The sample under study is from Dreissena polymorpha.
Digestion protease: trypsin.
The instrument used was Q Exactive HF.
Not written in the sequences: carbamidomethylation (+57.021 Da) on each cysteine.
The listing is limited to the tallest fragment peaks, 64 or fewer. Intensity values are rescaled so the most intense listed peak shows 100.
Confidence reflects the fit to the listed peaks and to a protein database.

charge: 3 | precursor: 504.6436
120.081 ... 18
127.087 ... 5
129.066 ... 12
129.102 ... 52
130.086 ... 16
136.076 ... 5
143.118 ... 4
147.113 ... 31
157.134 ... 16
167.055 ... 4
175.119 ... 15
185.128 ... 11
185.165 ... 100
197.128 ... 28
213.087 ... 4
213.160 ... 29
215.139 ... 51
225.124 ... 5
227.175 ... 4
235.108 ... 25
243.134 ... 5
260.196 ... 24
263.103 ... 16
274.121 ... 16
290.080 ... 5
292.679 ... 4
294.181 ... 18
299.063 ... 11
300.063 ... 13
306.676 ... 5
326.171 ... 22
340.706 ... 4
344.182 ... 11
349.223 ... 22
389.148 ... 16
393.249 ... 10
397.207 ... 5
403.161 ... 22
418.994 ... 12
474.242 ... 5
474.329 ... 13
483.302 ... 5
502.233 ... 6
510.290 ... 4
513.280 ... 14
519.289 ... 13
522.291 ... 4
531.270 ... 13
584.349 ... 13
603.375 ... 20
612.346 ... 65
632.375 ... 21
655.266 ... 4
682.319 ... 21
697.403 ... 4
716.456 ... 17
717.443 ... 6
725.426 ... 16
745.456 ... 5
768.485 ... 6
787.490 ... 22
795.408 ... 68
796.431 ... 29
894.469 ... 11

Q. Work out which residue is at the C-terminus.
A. Lysine, written K.

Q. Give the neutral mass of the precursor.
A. It comes to 1510.909 Da, via (m/z − 1.00728) × 3.

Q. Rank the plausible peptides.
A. VIRNELALETLLK - 99%

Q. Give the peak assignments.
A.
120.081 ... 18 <?>
127.087 ... 5 <?>
129.066 ... 12 <?>
129.102 ... 52 <y1-H2O>
130.086 ... 16 <y1-NH3>
136.076 ... 5 <?>
143.118 ... 4 <?>
147.113 ... 31 <y1>
157.134 ... 16 <?>
167.055 ... 4 <?>
175.119 ... 15 <?>
185.128 ... 11 <?>
185.165 ... 100 <a2>
197.128 ... 28 <?>
213.087 ... 4 <?>
213.160 ... 29 <b2>
215.139 ... 51 <?>
225.124 ... 5 <?>
227.175 ... 4 <?>
235.108 ... 25 <?>
243.134 ... 5 <?>
260.196 ... 24 <y2>
263.103 ... 16 <?>
274.121 ... 16 <?>
290.080 ... 5 <?>
292.679 ... 4 <?>
294.181 ... 18 <?>
299.063 ... 11 <?>
300.063 ... 13 <?>
306.676 ... 5 <b5^2>
326.171 ... 22 <internal LET-H2O>
340.706 ... 4 <?>
344.182 ... 11 <internal LET>
349.223 ... 22 <?>
389.148 ... 16 <?>
393.249 ... 10 <?>
397.207 ... 5 <?>
403.161 ... 22 <?>
418.994 ... 12 <?>
474.242 ... 5 <?>
474.329 ... 13 <y4>
483.302 ... 5 <b4>
502.233 ... 6 <?>
510.290 ... 4 <?>
513.280 ... 14 <internal IRNE>
519.289 ... 13 <?>
522.291 ... 4 <?>
531.270 ... 13 <?>
584.349 ... 13 <a5>
603.375 ... 20 <y5>
612.346 ... 65 <b5>
632.375 ... 21 <?>
655.266 ... 4 <?>
682.319 ... 21 <?>
697.403 ... 4 <?>
716.456 ... 17 <y6>
717.443 ... 6 <?>
725.426 ... 16 <b6>
745.456 ... 5 <?>
768.485 ... 6 <?>
787.490 ... 22 <y7>
795.408 ... 68 <?>
796.431 ... 29 <?>
894.469 ... 11 <?>

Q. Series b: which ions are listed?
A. b2, b4, b5 and b6.

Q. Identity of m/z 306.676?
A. m/z 306.676 is assigned as b5^2, that is, the first 5 residues (VIRNE), charge 2+.

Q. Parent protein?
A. C1q domain-containing protein (DPMN_040440, A0A9D4CXT3), residues 49 to 61.

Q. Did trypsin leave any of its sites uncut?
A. Missed cleavages: 1; C-terminal to R3.